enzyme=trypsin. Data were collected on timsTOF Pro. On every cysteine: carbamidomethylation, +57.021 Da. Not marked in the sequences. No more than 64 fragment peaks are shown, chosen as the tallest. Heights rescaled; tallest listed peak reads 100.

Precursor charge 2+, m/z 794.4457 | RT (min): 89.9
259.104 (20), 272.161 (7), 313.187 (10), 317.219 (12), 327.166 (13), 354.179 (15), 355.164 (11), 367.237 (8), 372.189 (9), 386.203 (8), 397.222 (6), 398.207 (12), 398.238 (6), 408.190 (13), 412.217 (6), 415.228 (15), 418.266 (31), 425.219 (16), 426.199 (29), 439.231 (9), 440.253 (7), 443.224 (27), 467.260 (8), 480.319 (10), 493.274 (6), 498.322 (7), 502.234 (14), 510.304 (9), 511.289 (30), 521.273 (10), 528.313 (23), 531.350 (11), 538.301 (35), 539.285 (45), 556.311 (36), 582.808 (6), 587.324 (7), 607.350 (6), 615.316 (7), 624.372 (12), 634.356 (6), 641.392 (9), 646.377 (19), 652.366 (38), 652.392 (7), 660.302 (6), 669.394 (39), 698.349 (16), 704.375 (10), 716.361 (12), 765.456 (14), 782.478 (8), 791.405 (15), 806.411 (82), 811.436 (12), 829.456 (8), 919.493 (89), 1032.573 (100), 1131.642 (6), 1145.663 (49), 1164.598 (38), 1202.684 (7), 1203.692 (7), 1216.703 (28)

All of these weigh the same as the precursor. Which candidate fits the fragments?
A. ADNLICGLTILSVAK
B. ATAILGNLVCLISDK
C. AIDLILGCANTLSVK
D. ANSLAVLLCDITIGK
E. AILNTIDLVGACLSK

D
Matched b and y ions stand at 1 for A, 0 for B, 0 for C, 13 for D and 1 for E.

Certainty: high
Fragment matches:
1032.57 → y9
919.49 → y8
806.41 → y7
539.29 → b6-17
669.39 → b7
652.37 → b7-17
556.31 → b6
538.30 → b6-18
418.27 → y4
528.31 → a6
646.38 → y6
765.46 → b8-17
502.23 → LLCD internal
317.22 → y3
531.35 → y5
439.23 → b5-18
386.20 → b4
782.48 → b8
1203.69 → y11 M+1
1202.68 → y11
272.16 → SLA internal
1131.64 → y10